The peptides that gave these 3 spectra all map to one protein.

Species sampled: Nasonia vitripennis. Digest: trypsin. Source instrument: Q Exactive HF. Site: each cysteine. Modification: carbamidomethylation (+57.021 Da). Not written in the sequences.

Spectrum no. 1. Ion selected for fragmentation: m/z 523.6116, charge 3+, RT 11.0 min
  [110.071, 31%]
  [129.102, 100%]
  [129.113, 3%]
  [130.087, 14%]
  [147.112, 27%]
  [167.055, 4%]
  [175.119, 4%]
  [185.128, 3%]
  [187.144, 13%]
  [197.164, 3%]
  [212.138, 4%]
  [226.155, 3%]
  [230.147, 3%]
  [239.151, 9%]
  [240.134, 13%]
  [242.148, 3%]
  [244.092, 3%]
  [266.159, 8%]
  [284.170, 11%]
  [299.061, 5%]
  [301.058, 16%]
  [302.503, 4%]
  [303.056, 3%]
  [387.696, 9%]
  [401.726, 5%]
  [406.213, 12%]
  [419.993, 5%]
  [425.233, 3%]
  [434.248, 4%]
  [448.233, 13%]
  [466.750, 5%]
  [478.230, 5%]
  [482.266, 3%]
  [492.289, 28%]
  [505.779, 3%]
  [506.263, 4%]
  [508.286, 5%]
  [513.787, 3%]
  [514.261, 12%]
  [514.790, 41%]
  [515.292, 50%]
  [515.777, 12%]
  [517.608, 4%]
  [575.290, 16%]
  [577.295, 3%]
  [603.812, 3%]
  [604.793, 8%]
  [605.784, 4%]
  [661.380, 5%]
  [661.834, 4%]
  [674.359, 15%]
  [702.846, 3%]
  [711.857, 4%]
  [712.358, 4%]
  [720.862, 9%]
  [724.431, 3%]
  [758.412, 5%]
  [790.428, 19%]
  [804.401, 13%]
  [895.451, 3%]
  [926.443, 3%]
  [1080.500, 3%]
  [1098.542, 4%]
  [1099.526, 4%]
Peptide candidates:
1. KTIQATN[Deamidated]HVYQHK (98%)
Fragment matches:
immonium H 110.071
y1-H2O 129.102
y1-NH3 130.087
y1 147.112
b2-H2O 212.138
b2 230.147
y2-H2O 266.159
y2 284.170
y6++ 406.213
b8++ 448.233
precursor-H2O+++ 517.608
y4 575.290
y10-H2O++ 604.793
y11-NH3++ 661.834
y5 674.359
b12-H2O++ 702.846
b12++ 711.857
y12-NH3++ 712.358
y12++ 720.862
b7 758.412
b8 895.451
y7 926.443
y9 1098.542

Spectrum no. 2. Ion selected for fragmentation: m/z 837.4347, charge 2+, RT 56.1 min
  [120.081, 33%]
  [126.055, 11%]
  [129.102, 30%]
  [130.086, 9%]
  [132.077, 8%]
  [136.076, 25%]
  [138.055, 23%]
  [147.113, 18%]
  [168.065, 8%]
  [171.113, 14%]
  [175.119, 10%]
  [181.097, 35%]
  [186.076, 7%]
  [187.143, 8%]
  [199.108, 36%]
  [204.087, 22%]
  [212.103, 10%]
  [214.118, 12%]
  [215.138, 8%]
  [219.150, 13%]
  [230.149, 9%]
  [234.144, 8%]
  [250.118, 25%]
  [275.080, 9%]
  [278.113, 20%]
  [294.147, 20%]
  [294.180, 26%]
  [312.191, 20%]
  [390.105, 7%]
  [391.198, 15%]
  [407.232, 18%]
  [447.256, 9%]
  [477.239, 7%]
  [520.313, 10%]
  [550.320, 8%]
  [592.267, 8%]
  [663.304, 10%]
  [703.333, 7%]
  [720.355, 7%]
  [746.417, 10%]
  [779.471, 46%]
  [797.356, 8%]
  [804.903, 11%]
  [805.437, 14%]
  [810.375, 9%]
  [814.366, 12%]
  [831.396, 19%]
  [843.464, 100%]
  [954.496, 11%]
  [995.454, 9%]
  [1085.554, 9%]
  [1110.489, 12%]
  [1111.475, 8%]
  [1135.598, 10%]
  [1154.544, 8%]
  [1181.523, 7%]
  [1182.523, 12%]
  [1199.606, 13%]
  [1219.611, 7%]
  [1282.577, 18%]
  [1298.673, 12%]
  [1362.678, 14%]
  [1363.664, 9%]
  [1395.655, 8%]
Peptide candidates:
1. PTIYNNQPPELLM[Oxidation]K (99%)
Fragment matches:
y1-H2O 129.102
y1-NH3 130.086
immonium Y 136.076
y1 147.113
a2 171.113
b2-H2O 181.097
internal TI-CO 187.143
b2 199.108
internal TI 215.138
y2-CH4SO 230.149
internal YN-CO 250.118
internal YN 278.113
y2 294.147
b3-H2O 294.180
b3 312.191
internal IYN 391.198
y3 407.232
y4 520.313
internal PPELL 550.320
b6 703.333
y6 746.417
b7-NH3 814.366
b7 831.396
y7 843.464
y8-NH3 954.496
y9 1085.554
b10 1154.544
y10 1199.606
y11-CH4SO 1298.673
y11 1362.678
b12-NH3 1363.664

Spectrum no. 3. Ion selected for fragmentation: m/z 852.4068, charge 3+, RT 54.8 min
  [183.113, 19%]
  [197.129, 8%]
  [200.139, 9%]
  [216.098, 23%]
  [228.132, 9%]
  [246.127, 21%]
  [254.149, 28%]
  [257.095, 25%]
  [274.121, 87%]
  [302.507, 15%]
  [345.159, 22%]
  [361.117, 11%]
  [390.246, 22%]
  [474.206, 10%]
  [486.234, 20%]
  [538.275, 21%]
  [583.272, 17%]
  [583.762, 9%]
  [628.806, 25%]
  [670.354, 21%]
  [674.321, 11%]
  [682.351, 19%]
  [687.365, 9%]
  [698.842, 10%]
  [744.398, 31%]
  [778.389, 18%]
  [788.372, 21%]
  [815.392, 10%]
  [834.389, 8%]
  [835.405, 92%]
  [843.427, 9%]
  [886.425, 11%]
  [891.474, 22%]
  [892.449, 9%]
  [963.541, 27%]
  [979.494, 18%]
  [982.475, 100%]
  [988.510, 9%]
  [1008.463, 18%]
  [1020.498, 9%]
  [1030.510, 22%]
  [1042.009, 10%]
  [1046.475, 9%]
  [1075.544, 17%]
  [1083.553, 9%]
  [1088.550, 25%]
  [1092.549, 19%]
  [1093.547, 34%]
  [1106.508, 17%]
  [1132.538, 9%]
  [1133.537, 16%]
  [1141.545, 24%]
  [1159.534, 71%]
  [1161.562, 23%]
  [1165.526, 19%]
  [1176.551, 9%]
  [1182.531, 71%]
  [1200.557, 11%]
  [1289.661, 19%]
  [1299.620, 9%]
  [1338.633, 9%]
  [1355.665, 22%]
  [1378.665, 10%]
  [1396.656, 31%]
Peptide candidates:
1. LCAESIKNNEPVW[Dioxidation]FGCEVSKR (90%)
Fragment matches:
internal PV 197.129
a2 246.127
b2 274.121
b3 345.159
internal CAE 361.117
y3 390.246
b4 474.206
internal KNNE 486.234
b11++ 628.806
b6 674.321
y11++ 698.842
y6 778.389
y7 835.405
y8 982.475
b9 1030.510
y19-H2O++ 1132.538
y19++ 1141.545
b10 1159.534
y9-H2O 1182.531
y9 1200.557
y10 1299.620
b12-NH3 1338.633
b12 1355.665
y11-H2O 1378.665
y11 1396.656

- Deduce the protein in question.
  Bleomycin hydrolase (100117484, A0A7M7H9Q7).

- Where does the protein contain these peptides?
  KTIQATNHVYQHK (47-59), PTIYNNQPPELLMK (300-313), LCAESIKNNEPVWFGCEVSKR (314-334).

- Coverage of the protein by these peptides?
  The coverage comes to 48 of 457 residues, or 11%.